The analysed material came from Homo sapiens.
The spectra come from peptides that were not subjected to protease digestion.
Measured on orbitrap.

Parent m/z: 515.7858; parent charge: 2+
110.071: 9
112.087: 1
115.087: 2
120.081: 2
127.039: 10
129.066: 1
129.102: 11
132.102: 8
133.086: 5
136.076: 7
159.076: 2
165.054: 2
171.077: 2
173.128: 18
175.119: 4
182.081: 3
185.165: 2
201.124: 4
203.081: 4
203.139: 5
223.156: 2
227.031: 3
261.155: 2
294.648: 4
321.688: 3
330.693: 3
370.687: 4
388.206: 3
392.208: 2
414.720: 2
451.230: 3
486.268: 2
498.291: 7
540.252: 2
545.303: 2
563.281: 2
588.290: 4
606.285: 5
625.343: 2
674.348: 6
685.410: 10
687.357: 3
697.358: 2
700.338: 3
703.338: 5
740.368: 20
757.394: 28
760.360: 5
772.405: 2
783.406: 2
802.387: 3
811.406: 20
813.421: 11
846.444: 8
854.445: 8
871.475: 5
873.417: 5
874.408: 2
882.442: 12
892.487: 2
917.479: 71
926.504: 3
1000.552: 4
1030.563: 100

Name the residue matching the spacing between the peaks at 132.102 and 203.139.
The peaks are 71.037 apart, matching alanine (A) with residue mass 71.037.

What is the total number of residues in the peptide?
9 amino acid residues.

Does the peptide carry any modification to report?
Nope.

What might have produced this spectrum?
{"SLRERDAAL": "99%"}

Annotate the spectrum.
112.09  imm(R-NH3)
132.10  y1+
173.13  a2+
201.12  b2+
203.14  y2+
321.69  b5++
370.69  b6-NH3++
414.72  b7++
486.27  b4+
545.30  y5+
625.34  b5-NH3+
674.35  y6+
740.37  b6-NH3+
757.39  b6+
811.41  b7-NH3+
813.42  y7-NH3+
882.44  b8-NH3+
926.50  y8-NH3+
1030.56  p+
Likely interfering peptide: GTADVHFER (2+), giving b2+ 159.08, y1+ 175.12, y3+ 451.23, y4+ 588.29, y5+ 687.36, y6+ 802.39, y7+ 873.42